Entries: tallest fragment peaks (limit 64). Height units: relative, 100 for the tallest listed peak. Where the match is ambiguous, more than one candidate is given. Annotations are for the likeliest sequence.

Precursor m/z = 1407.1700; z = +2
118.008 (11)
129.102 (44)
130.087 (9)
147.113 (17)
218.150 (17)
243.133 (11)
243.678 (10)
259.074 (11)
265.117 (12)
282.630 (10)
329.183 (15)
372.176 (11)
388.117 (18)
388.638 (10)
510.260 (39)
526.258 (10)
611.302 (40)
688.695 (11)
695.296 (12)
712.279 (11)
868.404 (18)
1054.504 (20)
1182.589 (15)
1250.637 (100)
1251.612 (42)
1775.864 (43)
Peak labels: 147.113 (y1 +K), 218.150 (y2 +A), 510.260 (y4 +YE), 611.302 (y5 +T), 868.404 (y7 +QE), 1054.504 (y9 +SV), 1250.637 (y11 +PV), 1775.864 (y16), 243.133 (b2 +LE), 372.176 (b3 +E), 129.102 (y1-H2O), 130.087 (y1-NH3), 329.183 (y3-H2O), 265.117 (internal TY)
Best hit: LEEM[Oxidation]GFTDVGPENKPVSVQETYEAK
Probability: 0.90
PTMs: oxidation on M4
Chemical formula: C122H189N29O45S
Monoisotopic mass: 2812.3113 Da
Error: +5.0 ppm
Share of listed intensity explained: 70%
Bond coverage: 10 of 24
Source protein: Septin-10 (SEPTIN10, Q9P0V9)
Precursor neutral mass: 2812.325 Da
Order taken from the database: L1-E2, M4-V9, G10-K14, P15-V16, S17-V18, Q19-E20, Y22-E23

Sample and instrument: Material from Homo sapiens was analysed. The sample was digested using trypsin. MS2 fragmentation method: HCD.